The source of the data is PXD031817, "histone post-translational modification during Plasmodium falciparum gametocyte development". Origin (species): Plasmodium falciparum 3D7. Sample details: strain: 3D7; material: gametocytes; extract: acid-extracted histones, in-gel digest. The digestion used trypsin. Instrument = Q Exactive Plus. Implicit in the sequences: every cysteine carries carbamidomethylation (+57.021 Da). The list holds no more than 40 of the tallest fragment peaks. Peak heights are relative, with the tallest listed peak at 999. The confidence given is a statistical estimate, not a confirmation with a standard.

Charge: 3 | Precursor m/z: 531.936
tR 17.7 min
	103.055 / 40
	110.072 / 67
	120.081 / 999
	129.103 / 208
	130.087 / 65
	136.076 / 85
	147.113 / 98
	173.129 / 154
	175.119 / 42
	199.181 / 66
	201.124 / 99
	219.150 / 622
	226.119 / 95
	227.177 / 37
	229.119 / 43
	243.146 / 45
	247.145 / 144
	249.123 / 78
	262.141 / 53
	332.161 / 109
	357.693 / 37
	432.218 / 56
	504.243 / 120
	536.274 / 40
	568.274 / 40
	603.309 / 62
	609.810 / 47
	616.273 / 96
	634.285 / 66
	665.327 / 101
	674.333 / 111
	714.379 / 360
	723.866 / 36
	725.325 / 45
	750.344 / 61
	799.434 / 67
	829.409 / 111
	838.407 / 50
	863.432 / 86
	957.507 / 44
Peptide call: FVEFNKDPLNQDK
Probability correct: 0.99
Modifications: none
Calculated monoisotopic mass: 1592.7835 Da
Matched intensity: 72%
From protein: Eukaryotic translation initiation factor 3 subunit I (PF3D7_0716800, Q8IBT2)
Residues: 97-109
Measured neutral mass: 1592.786 Da
Fragment assignments:
120.081	Imm-F
219.150	a2
714.379	y6
129.103	y1-18
247.145	b2
504.243	y4
829.409	y7
674.333	y11^2+
665.327	y11-18^2+
201.124	int. VE-28
147.113	y1
130.087	y1-17
262.141	y2
609.810	y10^2+
243.146	int. NK
957.507	y8
229.119	int. VE
568.274	int. PLNQD
536.274	y9^2+
357.693	y6^2+
723.866	y12^2+